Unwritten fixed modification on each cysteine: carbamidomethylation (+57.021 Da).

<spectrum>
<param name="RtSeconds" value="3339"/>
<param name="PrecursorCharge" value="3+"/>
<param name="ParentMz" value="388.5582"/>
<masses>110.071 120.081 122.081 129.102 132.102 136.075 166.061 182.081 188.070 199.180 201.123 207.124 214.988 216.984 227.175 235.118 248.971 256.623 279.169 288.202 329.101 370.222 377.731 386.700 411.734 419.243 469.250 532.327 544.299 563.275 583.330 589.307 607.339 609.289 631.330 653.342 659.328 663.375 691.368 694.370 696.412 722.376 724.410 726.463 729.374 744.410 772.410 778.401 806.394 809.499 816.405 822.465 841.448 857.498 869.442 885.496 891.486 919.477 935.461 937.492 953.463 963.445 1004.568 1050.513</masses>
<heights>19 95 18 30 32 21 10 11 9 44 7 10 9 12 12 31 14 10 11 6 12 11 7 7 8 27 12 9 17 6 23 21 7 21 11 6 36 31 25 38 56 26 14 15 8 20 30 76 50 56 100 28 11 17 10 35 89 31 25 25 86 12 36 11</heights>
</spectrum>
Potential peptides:
#1 ILDKGRAMFL (prob. 0.99)
Formula: C53H90N14O13S | Calculated monoisotopic mass: 1162.6533 Da | Precursor error: -0.4 ppm | Explained intensity: 25% | Cleavages seen: 6 of 9 | Observed mass: 1162.653 Da | Residues the ladder does not order: G5-A7
Annotation: imm F (120.081), y1 (132.102), a2 (199.180), b2 (227.175), y2 (279.169), b7++ (377.731), y7++ (411.734), y8++ (469.250), y6 (694.370), y7 (822.465), a8 (857.498), b8 (885.496), y8-H2O (919.477), y8 (937.492)

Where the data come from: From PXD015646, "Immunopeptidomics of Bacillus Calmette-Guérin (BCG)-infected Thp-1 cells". PMA-differentiated THP-1 cells infected with BCG-GFP; lysis, immunoprecipitation with W6/32 (HLA class I), acid elution, RP-HPLC cleanup into two pooled fractions (odd/even); nanoLC-MS/MS on Orbitrap Fusion Lumos, HCD, searched with no enzyme specificity. Recorded for this sample: organism: Homo sapiens infected with Mycobacterium bovis BCG; strain: THP-1; material: macrophage-like cells (PMA-differentiated); treatment: infection with BCG-GFP; extract: HLA class I-bound peptides (W6/32 immunoprecipitation); fraction: pooled odd HPLC fractions. Peptides analyzed as is, no protease digest. MS used: Orbitrap Fusion Lumos.